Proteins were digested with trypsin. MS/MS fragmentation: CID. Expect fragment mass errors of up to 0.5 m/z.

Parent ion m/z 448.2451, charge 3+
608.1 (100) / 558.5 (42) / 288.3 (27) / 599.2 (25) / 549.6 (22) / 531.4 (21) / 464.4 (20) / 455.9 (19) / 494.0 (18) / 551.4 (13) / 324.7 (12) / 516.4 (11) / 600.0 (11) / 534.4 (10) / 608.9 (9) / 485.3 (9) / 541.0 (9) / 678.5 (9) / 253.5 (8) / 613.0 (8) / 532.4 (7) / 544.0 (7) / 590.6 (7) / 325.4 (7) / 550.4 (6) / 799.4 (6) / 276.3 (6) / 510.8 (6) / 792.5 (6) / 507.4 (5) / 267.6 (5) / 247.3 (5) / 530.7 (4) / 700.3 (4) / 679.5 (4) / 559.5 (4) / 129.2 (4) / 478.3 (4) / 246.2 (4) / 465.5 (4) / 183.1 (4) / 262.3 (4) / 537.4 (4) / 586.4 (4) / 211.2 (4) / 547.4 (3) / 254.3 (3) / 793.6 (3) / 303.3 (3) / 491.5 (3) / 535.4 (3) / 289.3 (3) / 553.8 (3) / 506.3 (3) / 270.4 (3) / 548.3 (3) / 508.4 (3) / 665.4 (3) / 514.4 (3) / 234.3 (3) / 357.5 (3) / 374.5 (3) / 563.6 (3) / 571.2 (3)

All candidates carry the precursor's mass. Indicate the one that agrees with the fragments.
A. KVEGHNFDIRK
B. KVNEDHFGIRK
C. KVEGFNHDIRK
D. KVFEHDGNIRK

A = KVEGHNFDIRK. Matching the b and y ions to the spectrum gives 14 for A, 6 for B, 9 for C and 6 for D.

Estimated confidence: 0.99
What each peak is: 303.3 = y2 | 324.7 = b6-NH3^2 or b6-H2O^2 | 464.4 = b8^2 | 494.0 = y8^2 | 531.4 = y4 | 532.4 = y4 isotope | 551.4 = b5 | 558.5 = y9^2 | 599.2 = b10^2 or y10-H2O^2 | 608.1 = y10^2 | 665.4 = b6 | 678.5 = y5 | 679.5 = y5 isotope | 792.5 = y6 | 793.6 = y6 isotope